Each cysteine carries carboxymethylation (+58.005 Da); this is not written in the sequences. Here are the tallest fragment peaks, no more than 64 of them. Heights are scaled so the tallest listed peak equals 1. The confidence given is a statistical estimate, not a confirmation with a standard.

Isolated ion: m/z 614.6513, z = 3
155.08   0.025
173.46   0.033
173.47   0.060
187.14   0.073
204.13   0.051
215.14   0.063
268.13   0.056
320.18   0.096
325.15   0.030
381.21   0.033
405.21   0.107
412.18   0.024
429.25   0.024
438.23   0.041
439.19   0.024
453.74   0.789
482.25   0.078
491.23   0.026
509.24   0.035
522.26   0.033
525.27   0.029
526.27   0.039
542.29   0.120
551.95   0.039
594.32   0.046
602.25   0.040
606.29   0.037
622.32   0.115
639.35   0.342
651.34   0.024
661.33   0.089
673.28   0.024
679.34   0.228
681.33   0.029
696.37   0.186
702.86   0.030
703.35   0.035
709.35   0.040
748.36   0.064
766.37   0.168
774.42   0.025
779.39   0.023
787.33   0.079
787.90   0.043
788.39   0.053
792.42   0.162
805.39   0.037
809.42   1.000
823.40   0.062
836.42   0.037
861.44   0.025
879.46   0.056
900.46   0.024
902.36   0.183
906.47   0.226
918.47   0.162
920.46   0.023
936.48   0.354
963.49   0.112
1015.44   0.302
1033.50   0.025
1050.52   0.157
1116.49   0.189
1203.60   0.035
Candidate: IGPP[+15.9949]GPSGISGPP[+15.9949]GPP[+15.9949]GPAGK
Estimated probability: 85%
Modified residues: oxidation on P4, oxidation on P13 and oxidation on P16 | Formula: C81H128N22O27 | Monoisotopic mass: 1840.9319 Da | Share of listed intensity explained: 74% | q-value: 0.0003 | Measured neutral mass: 1840.932 Da | Order not shown by the fragments: I1-G2, P6-S7, G17-A19, G20-K21
Peaks accounted for: internal GP at 155.08, y2 at 204.13, internal GPP[+15.9949] at 268.13, y7++ at 320.18, internal GPP[+15.9949]G at 325.15, b4 at 381.21, y9++ at 405.21, internal P[+15.9949]GPSG at 412.18, y5 at 429.25, b5 at 438.23, y10++ at 453.74, y11++ at 482.25, internal PP[+15.9949]GPSG at 509.24, y6-NH3 at 525.27, y6 at 542.29, a7 at 594.32, b7 at 622.32, y7 at 639.35, b8-H2O at 661.33, b8 at 679.34, y8 at 696.37, y16++ at 702.86, b9-H2O at 774.42, y18-NH3++ at 779.39, y18++ at 787.90, y18++ 13C at 788.39, b9 at 792.42, y9 at 809.42, y19++ at 836.42, b10-H2O at 861.44, b10 at 879.46, y10 at 906.47, b11-H2O at 918.47, b11 at 936.48, y11 at 963.49, y12-NH3 at 1033.50, y12 at 1050.52, b14 at 1203.60

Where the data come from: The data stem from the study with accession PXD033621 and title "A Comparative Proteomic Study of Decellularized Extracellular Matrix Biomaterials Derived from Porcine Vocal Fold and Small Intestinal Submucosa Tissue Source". Sample source (organism): Sus scrofa. Experimental condition: material: small intestinal submucosa; treatment: decellularized (commercial). Proteolysis was carried out with trypsin. Spectra from Orbitrap Fusion.